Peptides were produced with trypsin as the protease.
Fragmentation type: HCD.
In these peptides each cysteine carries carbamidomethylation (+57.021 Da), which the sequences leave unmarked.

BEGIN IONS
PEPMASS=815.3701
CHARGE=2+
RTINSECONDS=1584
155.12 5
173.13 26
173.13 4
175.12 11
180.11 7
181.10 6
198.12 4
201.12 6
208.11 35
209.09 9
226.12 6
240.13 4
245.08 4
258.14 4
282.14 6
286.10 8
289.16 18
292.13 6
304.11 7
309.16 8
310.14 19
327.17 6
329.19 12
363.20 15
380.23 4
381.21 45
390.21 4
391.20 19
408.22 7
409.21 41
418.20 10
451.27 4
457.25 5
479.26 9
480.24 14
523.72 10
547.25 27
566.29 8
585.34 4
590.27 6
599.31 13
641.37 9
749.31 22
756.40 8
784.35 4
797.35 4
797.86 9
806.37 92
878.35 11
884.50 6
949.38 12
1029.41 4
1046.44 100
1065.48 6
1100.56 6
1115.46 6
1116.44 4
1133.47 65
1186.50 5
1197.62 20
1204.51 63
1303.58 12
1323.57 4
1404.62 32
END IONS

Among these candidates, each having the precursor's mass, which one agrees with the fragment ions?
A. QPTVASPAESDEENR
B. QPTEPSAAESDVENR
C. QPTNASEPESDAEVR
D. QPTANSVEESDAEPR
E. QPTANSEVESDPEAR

A, namely QPTVASPAESDEENR. Matched b and y ion counts: 15 for A, 7 for B, 5 for C, 5 for D and 5 for E.

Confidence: confident, 99%
Fragment annotation:
m/z 173.13: internal TV-CO
m/z 175.12: y1
m/z 198.12: a2
m/z 201.12: internal TV
m/z 208.11: b2-H2O
m/z 209.09: b2-NH3
m/z 226.12: b2
m/z 240.13: internal VAS-H2O
m/z 245.08: internal DE
m/z 258.14: internal VAS
m/z 289.16: y2
m/z 309.16: b3-H2O
m/z 310.14: b3-NH3
m/z 327.17: b3
m/z 408.22: b4-H2O
m/z 409.21: b4-NH3
m/z 418.20: y3
m/z 479.26: b5-H2O
m/z 480.24: b5-NH3
m/z 523.72: y9 2+
m/z 547.25: y4
m/z 566.29: b6-H2O
m/z 749.31: y6
m/z 806.37: prec-H2O 2+
m/z 878.35: y7
m/z 949.38: y8
m/z 1029.41: y9-NH3
m/z 1046.44: y9
m/z 1065.48: b11-H2O
m/z 1115.46: y10-H2O
m/z 1116.44: y10-NH3
m/z 1133.47: y10
m/z 1186.50: y11-H2O
m/z 1204.51: y11
m/z 1303.58: y12
m/z 1323.57: b13-H2O
m/z 1404.62: y13